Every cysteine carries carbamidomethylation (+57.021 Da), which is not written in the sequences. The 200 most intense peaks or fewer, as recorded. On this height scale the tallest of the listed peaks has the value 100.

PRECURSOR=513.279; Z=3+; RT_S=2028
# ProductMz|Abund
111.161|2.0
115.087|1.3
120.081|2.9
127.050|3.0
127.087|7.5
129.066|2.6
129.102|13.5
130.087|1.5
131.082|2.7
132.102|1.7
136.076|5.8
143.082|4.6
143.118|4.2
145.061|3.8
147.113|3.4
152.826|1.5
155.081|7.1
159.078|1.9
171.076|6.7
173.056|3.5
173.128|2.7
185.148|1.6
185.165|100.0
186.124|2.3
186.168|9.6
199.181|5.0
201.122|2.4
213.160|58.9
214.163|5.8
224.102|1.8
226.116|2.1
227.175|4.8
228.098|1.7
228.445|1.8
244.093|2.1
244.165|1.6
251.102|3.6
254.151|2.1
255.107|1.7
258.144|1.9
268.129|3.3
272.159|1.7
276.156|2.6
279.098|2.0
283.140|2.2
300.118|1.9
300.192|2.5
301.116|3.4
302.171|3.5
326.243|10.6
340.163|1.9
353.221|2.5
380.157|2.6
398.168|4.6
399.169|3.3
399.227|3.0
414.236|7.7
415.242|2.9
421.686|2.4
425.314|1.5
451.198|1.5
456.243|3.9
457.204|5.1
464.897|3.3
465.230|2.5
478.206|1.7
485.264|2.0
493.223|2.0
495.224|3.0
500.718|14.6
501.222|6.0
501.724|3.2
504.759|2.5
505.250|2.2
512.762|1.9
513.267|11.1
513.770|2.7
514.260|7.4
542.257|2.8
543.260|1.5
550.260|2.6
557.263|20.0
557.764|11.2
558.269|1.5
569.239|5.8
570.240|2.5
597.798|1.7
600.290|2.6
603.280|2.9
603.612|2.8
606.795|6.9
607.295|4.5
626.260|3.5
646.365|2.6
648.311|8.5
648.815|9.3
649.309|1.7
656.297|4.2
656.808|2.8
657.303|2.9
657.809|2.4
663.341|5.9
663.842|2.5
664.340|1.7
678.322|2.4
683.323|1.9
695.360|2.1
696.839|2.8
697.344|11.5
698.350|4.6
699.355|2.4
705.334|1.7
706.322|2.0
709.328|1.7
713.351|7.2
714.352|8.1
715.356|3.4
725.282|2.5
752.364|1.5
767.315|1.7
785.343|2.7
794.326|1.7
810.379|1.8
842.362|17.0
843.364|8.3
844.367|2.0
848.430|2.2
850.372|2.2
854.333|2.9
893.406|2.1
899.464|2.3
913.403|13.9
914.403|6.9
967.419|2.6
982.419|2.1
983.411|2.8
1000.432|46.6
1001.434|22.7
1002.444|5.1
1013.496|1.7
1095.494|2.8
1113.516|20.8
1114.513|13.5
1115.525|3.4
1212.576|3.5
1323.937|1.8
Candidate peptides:
  VIIVISAGENHEEK | 99%
Bonds covered: 11 of 13
Source protein: Collagen alpha-5(VI) chain (Col6a5, A0A0G2JTX7)
Position in protein: 2107-2120
Peak assignments: 147.113 (y1); 276.156 (y2); 542.257 (y4); 656.297 (y5); 785.343 (y6); 842.362 (y7); 421.686 (y7^2); 913.403 (y8); 457.204 (y8^2); 1000.432 (y9); 500.718 (y9^2); 1113.516 (y10); 557.263 (y10^2); 1212.576 (y11); 606.795 (y11^2); 663.341 (y12^2); 213.160 (b2); 326.243 (b3); 425.314 (b4); 129.102 (y1-H2O); 130.087 (y1-NH3); 258.144 (y2-H2O); 982.419 (y9-H2O); 983.411 (y9-NH3); 1095.494 (y10-H2O); 597.798 (y11-H2O^2); 185.165 (a2); 129.066 (int. AG); 131.082 (int. SA-CO); 159.078 (int. SA); 173.128 (int. IS-CO); 199.181 (int. II-CO); 201.122 (int. IS); 227.175 (int. II); 244.093 (int. EN); 254.151 (int. ISA-H2O); 272.159 (int. ISA); 300.192 (int. VIS); 301.116 (int. GEN); 186.168 (a2 iso1); 214.163 (b2 iso1); 501.222 (y9^2 iso1); 501.724 (y9^2 iso2); 543.260 (y4 iso1); 557.764 (y10^2 iso1); 558.269 (y10^2 iso2); 607.295 (y11^2 iso1); 657.303 (y5 iso1); 663.842 (y12^2 iso1); 664.340 (y12^2 iso2); 843.364 (y7 iso1); 844.367 (y7 iso2); 914.403 (y8 iso1); 1001.434 (y9 iso1); 1002.444 (y9 iso2); 1114.513 (y10 iso1); 1115.525 (y10 iso2)

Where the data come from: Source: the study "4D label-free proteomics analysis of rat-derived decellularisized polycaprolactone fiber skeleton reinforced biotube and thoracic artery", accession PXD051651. Origin (species): Rattus norvegicus. Conditions of this sample: material: decellularized polycaprolactone fiber reinforced biotube. Peptides were produced with trypsin as the protease. Mass spectrometer: Orbitrap Fusion. Fragmentation method: HCD.